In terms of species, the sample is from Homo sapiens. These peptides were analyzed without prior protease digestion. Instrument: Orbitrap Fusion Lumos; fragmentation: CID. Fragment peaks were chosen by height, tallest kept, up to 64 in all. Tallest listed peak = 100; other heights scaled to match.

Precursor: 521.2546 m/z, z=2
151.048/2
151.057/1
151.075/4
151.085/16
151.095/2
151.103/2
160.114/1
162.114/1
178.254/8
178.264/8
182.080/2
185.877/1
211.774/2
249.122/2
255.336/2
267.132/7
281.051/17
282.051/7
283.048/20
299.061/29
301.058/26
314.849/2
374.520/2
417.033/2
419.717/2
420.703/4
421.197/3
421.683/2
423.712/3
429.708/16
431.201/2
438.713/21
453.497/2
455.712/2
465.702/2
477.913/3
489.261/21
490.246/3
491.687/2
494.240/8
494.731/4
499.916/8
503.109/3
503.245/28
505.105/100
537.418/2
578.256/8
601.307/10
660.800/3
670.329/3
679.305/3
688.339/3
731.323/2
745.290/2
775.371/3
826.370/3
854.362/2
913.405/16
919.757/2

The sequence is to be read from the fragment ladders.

Neutral precursor mass: 1040.495 Da, from m/z 521.2546 at charge 2+.

y ladder as read from the C-terminus, with water plus a proton (19.018) as the base:
y2 267.132: +248.114 = a gap consistent with F + T
y ion 578.256: +311.124 = a gap, left open
y ion 679.305: +101.049 = T
y ion 826.370: +147.065 = F
y ion 913.405: +87.035 = S
From the end of the y ladder to the whole peptide (MH+): 128.10 = K

b ions: N-terminus first, starting mass one proton (1.007):
b ion 601.307: +600.300 = a gap, left open
b ion 688.339: +87.032 = S
b ion 775.371: +87.032 = S
What is left from the last b ion to MH+ less water: 248.12 = a gap consistent with F + T

The complement of y 578.256 lies 137.05 from b 601.307: H

Partial sequence: KSFTHSS[248.114].

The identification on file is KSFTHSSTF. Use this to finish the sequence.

Gap 248.114 -> TF (248.116)
The peptide's calculated mass is 1040.493 Da.

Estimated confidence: 99%
Labelled peaks:
mz,ion
267.132,y2
578.256,y5
679.305,y6
826.370,y7
913.405,y8
601.307,b5
688.339,b6
775.371,b7
438.713,b8++
249.122,y2-H2O
670.329,b6-H2O
429.708,b8-H2O++